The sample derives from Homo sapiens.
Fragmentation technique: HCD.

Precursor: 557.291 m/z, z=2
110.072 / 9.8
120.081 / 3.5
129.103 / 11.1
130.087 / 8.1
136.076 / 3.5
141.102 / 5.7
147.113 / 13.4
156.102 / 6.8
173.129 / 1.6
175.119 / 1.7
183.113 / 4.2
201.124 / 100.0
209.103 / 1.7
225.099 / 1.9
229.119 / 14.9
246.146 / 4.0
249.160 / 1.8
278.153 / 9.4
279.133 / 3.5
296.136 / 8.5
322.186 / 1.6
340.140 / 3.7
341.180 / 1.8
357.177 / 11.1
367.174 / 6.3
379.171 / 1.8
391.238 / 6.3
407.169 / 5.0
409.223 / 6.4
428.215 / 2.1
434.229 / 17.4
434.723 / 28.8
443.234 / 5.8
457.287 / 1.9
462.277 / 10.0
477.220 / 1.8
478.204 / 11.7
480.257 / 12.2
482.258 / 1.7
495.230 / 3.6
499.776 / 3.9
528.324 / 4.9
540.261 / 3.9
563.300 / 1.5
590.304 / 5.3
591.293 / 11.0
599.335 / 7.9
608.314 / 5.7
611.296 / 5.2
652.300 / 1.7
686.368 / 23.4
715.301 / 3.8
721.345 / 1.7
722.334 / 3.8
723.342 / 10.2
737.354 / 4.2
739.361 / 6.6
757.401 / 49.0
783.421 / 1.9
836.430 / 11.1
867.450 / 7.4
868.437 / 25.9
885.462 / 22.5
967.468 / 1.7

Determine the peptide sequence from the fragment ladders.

The precursor ion (m/z 557.291, charge 2+) has a neutral mass of 1112.567 Da.

y series, reading in from the C-terminus, initial value water plus a proton (19.018):
y1 147.113: +128.095 = K
y2 278.153: +131.040 = M
y3 391.238: +113.085 = L/I
y4 462.277: +71.039 = A
y5 599.335: +137.058 = H
y6 686.368: +87.033 = S
y7 757.401: +71.033 = A
y8 885.462: +128.061 = Q
Step from the final y ion to the whole peptide (MH+): 228.11 = a gap that may be D + L/I, or E + V, or M + P (this step gives no order)

The b-ion series, read from the N-terminus, with a start of 1.007 (one proton):
b2 229.119: +228.112 = a gap that may be D + L/I, or E + V, or M + P (this step gives no order)
b3 357.177: +128.058 = Q
b4 428.215: +71.038 = A
b6 652.300: +224.085 = a gap that may be H + S (this step gives no order)
b7 723.342: +71.042 = A
b8 836.430: +113.088 = L/I
b9 967.468: +131.038 = M
The whole peptide (MH+ - H2O) lies 128.10 above the last b ion, matching K

Combined: {228.112}QASHALMK. These steps give only the mass of each gap. Any L could be I.

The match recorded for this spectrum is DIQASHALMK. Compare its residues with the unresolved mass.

DI weighs 228.111, for the gap of 228.112.
The peptide's calculated mass is 1112.565 Da.

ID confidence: 0.99
Explained peaks:
* 201.12 = a2
* 757.40 = y7
* 434.72 = y8-NH3^2
* 868.44 = y8-NH3
* 686.37 = y6
* 885.46 = y8
* 434.23 = y8-H2O^2
* 229.12 = b2
* 147.11 = y1
* 357.18 = b3
* 129.10 = y1-H2O
* 836.43 = b8
* 723.34 = b7
* 462.28 = y4
* 110.07 = imm(H)
* 278.15 = y2
* 296.14 = ASH internal
* 130.09 = y1-NH3
* 599.34 = y5
* 867.45 = y8-H2O
* 409.22 = SHAL internal
* 367.17 = ASHA internal
* 391.24 = y3
* 443.23 = y8^2
* 499.78 = y9^2
* 428.22 = b4
* 225.10 = SH internal
* 209.10 = HA internal
* 652.30 = b6
* 967.47 = b9
* 322.19 = HAL internal